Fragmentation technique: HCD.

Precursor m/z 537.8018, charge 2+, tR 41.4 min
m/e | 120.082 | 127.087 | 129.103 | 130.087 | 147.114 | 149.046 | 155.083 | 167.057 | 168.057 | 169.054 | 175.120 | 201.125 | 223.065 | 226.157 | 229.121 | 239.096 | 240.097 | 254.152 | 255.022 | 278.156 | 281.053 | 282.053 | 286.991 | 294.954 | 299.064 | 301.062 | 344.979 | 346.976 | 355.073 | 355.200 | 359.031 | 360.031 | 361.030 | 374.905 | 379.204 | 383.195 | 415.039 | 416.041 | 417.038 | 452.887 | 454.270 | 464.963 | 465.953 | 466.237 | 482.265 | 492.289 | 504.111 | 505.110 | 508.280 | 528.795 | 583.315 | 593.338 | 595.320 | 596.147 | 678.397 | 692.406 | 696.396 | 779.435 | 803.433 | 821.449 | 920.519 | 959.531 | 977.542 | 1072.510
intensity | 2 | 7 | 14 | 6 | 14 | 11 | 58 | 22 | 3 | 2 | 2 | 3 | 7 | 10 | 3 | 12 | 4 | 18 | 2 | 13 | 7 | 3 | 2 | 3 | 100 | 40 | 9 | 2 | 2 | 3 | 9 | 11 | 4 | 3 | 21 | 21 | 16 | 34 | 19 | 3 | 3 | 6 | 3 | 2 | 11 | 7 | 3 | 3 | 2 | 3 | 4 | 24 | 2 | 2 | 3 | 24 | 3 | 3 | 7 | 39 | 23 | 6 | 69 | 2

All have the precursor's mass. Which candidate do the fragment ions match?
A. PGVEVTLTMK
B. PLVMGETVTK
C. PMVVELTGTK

A
Per candidate, the matched b and y ions number 15 for A, 3 for B and 2 for C.

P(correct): 99%
What each peak is:
y1 147.114
y2 278.156
y3 379.204
y4 492.289
y5 593.338
y6 692.406
y7 821.449
y8 920.519
y9 977.542
b2 155.083
b3 254.152
b4 383.195
b5 482.265
b6 583.315
b7 696.396
y1-H2O 129.103
y1-NH3 130.087
y7-H2O 803.433
y9-H2O 959.531
b8-H2O 779.435
a2 127.087
a3 226.157
a4 355.200
a5 454.270
parent-H2O^2 528.795
internal-VT 201.125
internal-VE 229.121